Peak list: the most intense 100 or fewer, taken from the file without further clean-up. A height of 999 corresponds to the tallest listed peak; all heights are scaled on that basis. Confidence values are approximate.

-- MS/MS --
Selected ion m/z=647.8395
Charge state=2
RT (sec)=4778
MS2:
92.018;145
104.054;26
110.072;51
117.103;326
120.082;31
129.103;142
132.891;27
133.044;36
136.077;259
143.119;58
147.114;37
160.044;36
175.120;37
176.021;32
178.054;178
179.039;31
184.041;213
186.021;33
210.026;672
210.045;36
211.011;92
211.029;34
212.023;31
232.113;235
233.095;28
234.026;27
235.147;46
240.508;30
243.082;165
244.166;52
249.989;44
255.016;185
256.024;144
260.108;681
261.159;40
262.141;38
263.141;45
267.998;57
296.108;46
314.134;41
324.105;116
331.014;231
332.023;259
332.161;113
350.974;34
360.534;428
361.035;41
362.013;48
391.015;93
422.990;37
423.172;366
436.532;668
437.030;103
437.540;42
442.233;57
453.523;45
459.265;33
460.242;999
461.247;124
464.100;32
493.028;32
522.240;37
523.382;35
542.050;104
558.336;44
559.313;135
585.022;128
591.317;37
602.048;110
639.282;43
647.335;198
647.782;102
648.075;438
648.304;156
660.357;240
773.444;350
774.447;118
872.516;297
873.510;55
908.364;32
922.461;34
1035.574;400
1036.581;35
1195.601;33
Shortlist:
1. VC[Carbamidomethyl]YVLTVPTDK (confident)
Modified residues: carbamidomethylation on C2; Elemental formula: C58H95N13O18S; Calculated monoisotopic mass: 1293.6639 Da; Mass error: +0.4 ppm; Intensity explained: 43%; Bonds covered: 9 of 10; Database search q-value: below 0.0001; Neutral mass: 1293.664 Da; Order not fixed by the main ion series: P8-T9
Ion assignments:
129.103	y1-H2O
133.044	imm. C(cam)
136.077	imm. Y
147.114	y1
232.113	a2
235.147	YV-CO internal
260.108	b2
262.141	y2
263.141	YV internal
296.108	C[Carbamidomethyl]Y-CO internal
314.134	PTD internal
324.105	C[Carbamidomethyl]Y internal
423.172	b3
442.233	y4-H2O
460.242	y4
461.247	y4 iso1
522.240	b4
559.313	y5
660.357	y6
773.444	y7
774.447	y7 iso1
872.516	y8
1035.574	y9
1036.581	y9 iso1
1195.601	y10

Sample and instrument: enzyme=trypsin. Instrument for these spectra: Q Exactive.